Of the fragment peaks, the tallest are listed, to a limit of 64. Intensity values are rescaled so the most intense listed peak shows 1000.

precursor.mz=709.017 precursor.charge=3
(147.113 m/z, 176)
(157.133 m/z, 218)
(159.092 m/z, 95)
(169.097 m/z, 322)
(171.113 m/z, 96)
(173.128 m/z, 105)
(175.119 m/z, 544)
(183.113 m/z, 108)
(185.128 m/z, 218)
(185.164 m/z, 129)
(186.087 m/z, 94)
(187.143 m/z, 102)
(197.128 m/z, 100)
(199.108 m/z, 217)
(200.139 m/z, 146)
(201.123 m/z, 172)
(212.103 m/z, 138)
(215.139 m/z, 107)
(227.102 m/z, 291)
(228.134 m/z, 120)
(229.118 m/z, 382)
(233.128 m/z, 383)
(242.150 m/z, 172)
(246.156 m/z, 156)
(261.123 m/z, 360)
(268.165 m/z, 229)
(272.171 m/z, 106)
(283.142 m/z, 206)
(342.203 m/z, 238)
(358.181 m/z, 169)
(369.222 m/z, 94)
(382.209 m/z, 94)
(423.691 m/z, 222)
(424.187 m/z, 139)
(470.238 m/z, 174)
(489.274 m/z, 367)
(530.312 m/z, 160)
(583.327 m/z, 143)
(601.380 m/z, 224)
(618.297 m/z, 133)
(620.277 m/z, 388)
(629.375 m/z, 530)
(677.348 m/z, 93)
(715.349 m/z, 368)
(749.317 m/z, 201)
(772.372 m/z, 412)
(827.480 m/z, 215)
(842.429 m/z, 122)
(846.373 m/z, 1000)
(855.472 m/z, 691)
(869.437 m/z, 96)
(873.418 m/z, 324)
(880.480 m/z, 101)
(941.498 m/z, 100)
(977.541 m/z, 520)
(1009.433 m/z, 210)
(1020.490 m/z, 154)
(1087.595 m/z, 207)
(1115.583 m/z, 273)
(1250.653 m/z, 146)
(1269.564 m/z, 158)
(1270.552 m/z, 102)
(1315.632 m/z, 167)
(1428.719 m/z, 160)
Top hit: VQKEDIEVYFTGPGWEAR with an M+1 precursor [90%]
Modifications: none
Matched intensity: 20%
Bond coverage: 10 of 17
Protein: Transcription factor p65 (RELA, Q04206)
Residues: 219-236
Order not shown by the fragments: V1-Q2, K3-E7, G14-E16
Peak labels: imm W = 159.092; y1 = 175.119; a2 = 200.139; b2 = 228.134; y2 = 246.156; y6++ = 358.181; y5 = 618.297; y6 = 715.349; y7 = 772.372; b7 = 842.429; y8 = 873.418; b8 = 941.498; y9 = 1020.490

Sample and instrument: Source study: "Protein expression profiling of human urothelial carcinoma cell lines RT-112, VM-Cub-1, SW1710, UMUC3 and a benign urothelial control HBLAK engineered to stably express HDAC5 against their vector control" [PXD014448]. Sample organism: Homo sapiens. Recorded for this sample: strain: UM-UC-3; material: cultured cells; genotype: HDAC5 overexpression (lentiviral); health: urothelial carcinoma; medium: DMEM GlutaMAX with 10% fetal calf serum. Protein cleavage by trypsin. Instrument and fragmentation method: Q Exactive, HCD.